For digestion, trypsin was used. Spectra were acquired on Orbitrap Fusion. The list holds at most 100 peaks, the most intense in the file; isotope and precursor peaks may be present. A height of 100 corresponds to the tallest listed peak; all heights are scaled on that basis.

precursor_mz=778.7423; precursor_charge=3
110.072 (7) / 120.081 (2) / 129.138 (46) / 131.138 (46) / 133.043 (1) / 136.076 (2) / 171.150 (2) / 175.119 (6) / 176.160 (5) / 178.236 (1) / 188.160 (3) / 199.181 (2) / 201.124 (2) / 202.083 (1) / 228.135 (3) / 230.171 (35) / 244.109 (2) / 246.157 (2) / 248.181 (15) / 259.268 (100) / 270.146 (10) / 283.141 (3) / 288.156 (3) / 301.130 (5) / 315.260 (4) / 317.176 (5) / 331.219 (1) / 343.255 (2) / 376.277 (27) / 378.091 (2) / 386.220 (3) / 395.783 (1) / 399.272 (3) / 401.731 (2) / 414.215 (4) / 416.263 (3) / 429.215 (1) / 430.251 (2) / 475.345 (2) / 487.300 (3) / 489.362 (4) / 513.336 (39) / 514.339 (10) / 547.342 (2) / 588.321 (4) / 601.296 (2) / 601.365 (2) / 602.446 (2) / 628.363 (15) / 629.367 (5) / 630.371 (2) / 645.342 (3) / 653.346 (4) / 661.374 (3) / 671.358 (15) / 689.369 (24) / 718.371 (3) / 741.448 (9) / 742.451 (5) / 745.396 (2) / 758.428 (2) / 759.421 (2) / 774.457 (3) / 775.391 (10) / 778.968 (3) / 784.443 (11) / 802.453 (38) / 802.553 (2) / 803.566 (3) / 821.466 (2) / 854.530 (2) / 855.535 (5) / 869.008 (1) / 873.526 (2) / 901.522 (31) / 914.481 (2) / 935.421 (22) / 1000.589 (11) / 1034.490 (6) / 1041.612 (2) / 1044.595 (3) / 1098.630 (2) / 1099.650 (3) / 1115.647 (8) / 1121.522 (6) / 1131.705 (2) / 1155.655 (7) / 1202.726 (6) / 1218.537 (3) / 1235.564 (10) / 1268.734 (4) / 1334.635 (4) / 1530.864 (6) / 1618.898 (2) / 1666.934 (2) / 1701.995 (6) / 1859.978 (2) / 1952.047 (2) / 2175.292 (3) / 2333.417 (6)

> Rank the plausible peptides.
(tmt)-AEGTTLVVVNSVC(cam)GC(cam)AAGLAR
Reliability: 99%

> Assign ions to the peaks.
129.138 → tag reporter
131.138 → tag reporter
802.453 → b6
230.171 → whole tag
901.522 → b7
689.369 → b5
935.421 → y9
671.358 → b5-H2O
1000.589 → b8
784.443 → b6-H2O
1235.564 → y12
775.391 → y8
1121.522 → y11
1034.490 → y10
175.119 → y1
588.321 → b4
1334.635 → y13
774.457 → a6
487.300 → y5
1218.537 → y12-NH3
661.374 → a5
416.263 → y4
718.371 → y7
1099.650 → b9
430.251 → b2
873.526 → a7
246.157 → y2
378.091 → internal C(cam)GC(cam)
133.043 → immonium C(cam)

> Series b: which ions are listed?
b2, b4, b5, b6, b7, b8 and b9.